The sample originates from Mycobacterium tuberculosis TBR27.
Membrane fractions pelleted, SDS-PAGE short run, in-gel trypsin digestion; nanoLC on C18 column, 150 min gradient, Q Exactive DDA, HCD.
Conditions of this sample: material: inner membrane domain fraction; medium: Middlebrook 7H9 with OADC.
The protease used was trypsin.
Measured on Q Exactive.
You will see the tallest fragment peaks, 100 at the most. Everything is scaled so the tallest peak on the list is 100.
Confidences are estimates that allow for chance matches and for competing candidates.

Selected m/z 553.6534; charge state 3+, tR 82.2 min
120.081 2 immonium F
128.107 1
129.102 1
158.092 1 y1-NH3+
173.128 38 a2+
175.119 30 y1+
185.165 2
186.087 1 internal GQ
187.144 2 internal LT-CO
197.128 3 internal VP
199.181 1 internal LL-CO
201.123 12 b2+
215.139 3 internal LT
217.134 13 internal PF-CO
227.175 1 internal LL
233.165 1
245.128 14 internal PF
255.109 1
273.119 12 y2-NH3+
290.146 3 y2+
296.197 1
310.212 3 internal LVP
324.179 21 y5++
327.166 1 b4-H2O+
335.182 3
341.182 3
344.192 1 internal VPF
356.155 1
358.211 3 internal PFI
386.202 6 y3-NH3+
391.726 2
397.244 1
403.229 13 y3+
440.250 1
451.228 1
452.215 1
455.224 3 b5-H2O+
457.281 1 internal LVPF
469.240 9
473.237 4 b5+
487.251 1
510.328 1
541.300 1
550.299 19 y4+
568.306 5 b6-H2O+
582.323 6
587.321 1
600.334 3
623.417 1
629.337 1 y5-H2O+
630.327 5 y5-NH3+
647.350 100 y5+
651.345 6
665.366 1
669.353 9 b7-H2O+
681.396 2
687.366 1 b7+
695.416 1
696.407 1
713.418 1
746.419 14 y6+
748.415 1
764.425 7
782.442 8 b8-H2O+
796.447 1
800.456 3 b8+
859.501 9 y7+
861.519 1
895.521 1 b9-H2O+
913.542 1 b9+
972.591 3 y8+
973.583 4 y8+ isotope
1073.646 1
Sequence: TVSGQLTLLVPFIDR
Estimated confidence: almost certain, 99%
PTMs: none
Molecular formula: C76H127N19O22
Calculated monoisotopic mass: 1657.9403 Da
Error: -1.2 ppm
Backbone bonds with an ion: 10 of 14
Species: Mycobacterium tuberculosis
Residues the ladder does not order: T1-V2, S3-Q5, L6-T7